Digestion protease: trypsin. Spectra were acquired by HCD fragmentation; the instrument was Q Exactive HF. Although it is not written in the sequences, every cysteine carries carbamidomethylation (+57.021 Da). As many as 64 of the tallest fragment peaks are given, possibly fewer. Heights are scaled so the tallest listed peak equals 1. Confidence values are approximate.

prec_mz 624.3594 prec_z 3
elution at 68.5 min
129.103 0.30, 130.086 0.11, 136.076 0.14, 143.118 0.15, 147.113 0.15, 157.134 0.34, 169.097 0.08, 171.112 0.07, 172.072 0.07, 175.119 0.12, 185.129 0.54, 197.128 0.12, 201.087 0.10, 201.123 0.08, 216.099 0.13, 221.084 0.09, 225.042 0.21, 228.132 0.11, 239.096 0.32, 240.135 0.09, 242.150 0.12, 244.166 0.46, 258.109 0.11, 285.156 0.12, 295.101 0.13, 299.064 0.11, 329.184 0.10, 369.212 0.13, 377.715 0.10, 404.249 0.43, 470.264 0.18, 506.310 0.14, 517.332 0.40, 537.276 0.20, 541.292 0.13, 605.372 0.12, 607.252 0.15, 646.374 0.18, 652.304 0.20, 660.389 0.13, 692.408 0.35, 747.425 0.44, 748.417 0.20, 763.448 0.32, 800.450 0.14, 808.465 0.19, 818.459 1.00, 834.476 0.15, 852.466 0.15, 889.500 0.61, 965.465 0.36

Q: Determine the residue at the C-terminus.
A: Residue: lysine (K).

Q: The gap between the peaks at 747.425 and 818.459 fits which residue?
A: Gap of 71.034 observed, consistent with residue mass 71.037 for alanine (A).

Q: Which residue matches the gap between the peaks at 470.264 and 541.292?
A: Measured gap 71.028 versus residue mass 71.037: a match to alanine (A).

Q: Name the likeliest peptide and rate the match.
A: LAVGEALTNLAATEIGSLK - 0.90

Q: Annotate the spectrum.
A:
* 147.113 = y(1) +K
* 404.249 = y(4) +GSL
* 517.332 = y(5) +I
* 646.374 = y(6) +E
* 747.425 = y(7) +T
* 818.459 = y(8) +A
* 889.500 = y(9) +A
* 185.129 = b(2) +LA
* 470.264 = b(5) +VGE
* 541.292 = b(6) +A
* 129.103 = y(1)-H2O
* 130.086 = y(1)-NH3
* 800.450 = y(8)-H2O
* 692.408 = y(14)-H2O^2
* 157.134 = a(2)
* 143.118 = int. AV-CO
* 171.112 = int. AV
* 201.087 = int. EA
* 201.123 = int. SL
* 216.099 = int. TN
* 228.132 = int. NL
* 258.109 = int. GEA
* 329.184 = int. LTN

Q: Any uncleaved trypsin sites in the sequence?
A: Missed sites: 0.

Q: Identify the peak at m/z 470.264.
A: The ion observed at m/z 470.264 is b(5). It represents the first 5 residues (LAVGE), charge 1+.